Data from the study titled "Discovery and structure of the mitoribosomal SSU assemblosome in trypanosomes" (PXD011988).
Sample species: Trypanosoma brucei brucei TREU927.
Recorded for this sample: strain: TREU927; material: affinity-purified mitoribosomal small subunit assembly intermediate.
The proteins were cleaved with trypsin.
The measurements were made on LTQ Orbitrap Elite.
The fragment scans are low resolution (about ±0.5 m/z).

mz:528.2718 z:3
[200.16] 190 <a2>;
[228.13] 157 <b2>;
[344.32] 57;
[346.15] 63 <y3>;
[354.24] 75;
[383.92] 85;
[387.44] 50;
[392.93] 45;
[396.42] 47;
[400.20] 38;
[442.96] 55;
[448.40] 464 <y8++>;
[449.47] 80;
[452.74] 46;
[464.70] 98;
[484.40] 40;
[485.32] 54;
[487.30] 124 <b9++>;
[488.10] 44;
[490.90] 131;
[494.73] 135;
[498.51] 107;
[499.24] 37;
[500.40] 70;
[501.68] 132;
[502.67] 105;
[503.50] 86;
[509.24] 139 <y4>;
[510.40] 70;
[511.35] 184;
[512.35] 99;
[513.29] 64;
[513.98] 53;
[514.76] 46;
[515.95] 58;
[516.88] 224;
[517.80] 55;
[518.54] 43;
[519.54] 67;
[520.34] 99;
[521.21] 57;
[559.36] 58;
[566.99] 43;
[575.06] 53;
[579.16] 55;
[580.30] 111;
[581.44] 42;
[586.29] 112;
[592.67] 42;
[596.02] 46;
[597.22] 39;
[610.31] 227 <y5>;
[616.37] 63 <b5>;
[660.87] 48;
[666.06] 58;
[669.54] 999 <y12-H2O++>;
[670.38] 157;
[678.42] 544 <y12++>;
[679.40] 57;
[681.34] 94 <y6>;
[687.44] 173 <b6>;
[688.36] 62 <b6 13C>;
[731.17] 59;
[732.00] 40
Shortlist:
1) NIFQLASQATYNGR: 99%
Molecular formula: C69H107N21O22
Monoisotopic mass: 1581.7900 Da
Matched intensity: 47%
Bonds covered: 7 of 13
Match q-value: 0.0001
Source protein: Uncharacterized protein (Tb08.5H5.370, Q57UK0)
Position in protein: 99-112
Stretches of unproven order: N1-I2, F3-L5, S7-Q8, N12-R14